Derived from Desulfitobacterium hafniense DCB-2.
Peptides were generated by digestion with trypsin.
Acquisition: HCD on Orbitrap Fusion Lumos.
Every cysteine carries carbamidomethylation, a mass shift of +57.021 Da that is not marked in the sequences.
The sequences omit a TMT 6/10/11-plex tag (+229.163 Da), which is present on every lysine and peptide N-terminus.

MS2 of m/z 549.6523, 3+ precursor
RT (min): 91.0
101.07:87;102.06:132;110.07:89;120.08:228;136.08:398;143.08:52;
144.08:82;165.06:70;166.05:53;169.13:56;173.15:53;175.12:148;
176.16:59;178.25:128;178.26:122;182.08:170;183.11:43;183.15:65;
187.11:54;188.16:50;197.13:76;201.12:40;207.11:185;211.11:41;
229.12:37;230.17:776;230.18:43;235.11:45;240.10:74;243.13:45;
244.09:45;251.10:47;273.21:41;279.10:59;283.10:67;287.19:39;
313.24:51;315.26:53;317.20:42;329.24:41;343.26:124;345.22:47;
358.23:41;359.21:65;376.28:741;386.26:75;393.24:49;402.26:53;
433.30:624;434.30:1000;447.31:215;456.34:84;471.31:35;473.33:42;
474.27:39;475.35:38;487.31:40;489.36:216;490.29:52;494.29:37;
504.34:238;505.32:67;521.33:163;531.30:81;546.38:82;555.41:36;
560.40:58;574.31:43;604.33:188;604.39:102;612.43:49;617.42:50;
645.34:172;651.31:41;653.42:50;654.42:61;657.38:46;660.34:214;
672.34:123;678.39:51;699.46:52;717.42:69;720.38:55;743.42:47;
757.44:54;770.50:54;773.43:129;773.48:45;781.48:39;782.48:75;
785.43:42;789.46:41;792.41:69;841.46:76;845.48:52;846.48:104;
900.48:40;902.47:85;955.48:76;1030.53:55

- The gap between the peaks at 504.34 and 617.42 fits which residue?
  The difference is 113.08, which corresponds to leucine or isoleucine (L/I), residue mass 113.08.

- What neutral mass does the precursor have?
  Neutral mass = 3 × (m/z − 1.00728) = 1645.935 Da.

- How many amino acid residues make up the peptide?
  The peptide has 11 residues.

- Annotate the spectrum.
  y1 +K 376.28, y2 +G 433.30, y3 +A 504.34, y4 +L 617.42, b2 +TA 402.26, b3 +E 531.30, b4 +E 660.34, b5 +L 773.43, b6 +E 902.47, b7 +Q 1030.53, y3-NH3 487.31, imm Q 101.07, imm E 102.06, whole tag 230.17

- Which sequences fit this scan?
  TAEELEQLAGK, 99%

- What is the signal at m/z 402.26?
  m/z 402.26 corresponds to b2, i.e. the first 2 residues (TA), charge 1+.